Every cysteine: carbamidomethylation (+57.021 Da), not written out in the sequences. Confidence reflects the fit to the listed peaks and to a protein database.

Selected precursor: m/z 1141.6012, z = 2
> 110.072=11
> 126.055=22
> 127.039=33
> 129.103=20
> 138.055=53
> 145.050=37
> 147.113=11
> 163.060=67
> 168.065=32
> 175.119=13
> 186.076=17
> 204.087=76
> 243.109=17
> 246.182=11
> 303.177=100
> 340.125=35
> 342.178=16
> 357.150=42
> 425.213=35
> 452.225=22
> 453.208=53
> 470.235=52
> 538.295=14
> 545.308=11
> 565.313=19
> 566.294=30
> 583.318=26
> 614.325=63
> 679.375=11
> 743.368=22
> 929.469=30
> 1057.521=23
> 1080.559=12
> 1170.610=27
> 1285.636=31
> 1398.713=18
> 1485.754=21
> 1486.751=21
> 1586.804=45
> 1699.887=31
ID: QNNLIITSIDIQSVEPVDQR (prob. 0.99)
Modified residues: none | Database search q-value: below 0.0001 | Residues whose order the peaks leave open: Q1-N2, S13-V14, P16-D18
Ions assigned:
mz,ion
175.12,y1
303.18,y2
614.33,y5
743.37,y6
929.47,y8
1057.52,y9
1170.61,y10
1285.64,y11
1398.71,y12
1485.75,y13
1586.80,y14
1699.89,y15
243.11,b2
357.15,b3
470.24,b4
583.32,b5
340.13,b3-NH3
452.23,b4-H2O
453.21,b4-NH3
565.31,b5-H2O
566.29,b5-NH3
679.38,b6-NH3
342.18,internal NNL
1486.75,y13+i

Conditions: Origin (species): Dreissena rostriformis bugensis. Sample conditions: material: digestive gland. Digestion: trypsin. MS/MS acquired on Q Exactive HF-X.